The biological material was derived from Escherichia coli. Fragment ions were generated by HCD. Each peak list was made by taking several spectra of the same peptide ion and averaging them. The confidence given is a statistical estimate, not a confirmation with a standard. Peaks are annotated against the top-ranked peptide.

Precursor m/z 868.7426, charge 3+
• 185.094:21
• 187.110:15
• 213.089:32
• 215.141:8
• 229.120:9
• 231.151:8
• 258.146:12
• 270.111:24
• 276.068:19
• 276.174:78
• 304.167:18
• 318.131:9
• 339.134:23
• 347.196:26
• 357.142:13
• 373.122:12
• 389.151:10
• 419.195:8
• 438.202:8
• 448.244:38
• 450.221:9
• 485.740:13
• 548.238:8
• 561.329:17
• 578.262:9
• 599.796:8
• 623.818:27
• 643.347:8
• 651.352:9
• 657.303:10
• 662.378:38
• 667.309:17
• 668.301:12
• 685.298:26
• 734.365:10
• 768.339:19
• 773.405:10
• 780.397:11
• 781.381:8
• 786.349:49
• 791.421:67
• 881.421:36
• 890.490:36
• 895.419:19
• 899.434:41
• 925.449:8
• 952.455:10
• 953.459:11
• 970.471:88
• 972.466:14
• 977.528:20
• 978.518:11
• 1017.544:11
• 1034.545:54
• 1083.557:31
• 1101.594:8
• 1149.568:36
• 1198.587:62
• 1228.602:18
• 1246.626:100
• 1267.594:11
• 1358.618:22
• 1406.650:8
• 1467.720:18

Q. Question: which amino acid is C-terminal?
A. Lysine, written K.

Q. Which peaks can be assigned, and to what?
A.
185.094 internal PD-CO
187.110 internal SV
213.089 internal PD
215.141 internal TL
229.120 internal LD
258.146 y2-H2O
270.111 internal PDG
276.068 internal DC[Carbamidomethyl]
276.174 a2
304.167 b2
347.196 y3
357.142 internal PDGS
373.122 internal DC[Carbamidomethyl]P
389.151 internal LDC[Carbamidomethyl]
419.195 b3
448.244 y4
450.221 b7++
485.740 b8++
548.238 b4
561.329 y5
599.796 b10++
623.818 y12++
657.303 a5
662.378 y6
685.298 b5
768.339 b6-H2O
773.405 y7-H2O
786.349 b6
791.421 y7
881.421 b7-H2O
890.490 y8
899.434 b7
952.455 b8-H2O
953.459 b8-H2O 13C
970.471 b8
977.528 y9
978.518 y9 13C
1034.545 y10
1083.557 b9
1149.568 y11
1198.587 b10
1246.626 y12
1358.618 b11
1406.650 y13

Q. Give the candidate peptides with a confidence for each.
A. [Carbamidomethyl]-FVDEHTLALDC[Carbamidomethyl]PDGSVETLTAEK
ID confidence: high

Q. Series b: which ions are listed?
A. b2, b3, b4, b5, b6, b7, b8, b9, b10 and b11.

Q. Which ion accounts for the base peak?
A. m/z 1246.626, ion y12, the last 12 residues (PDGSVETLTAEK), charge 1+.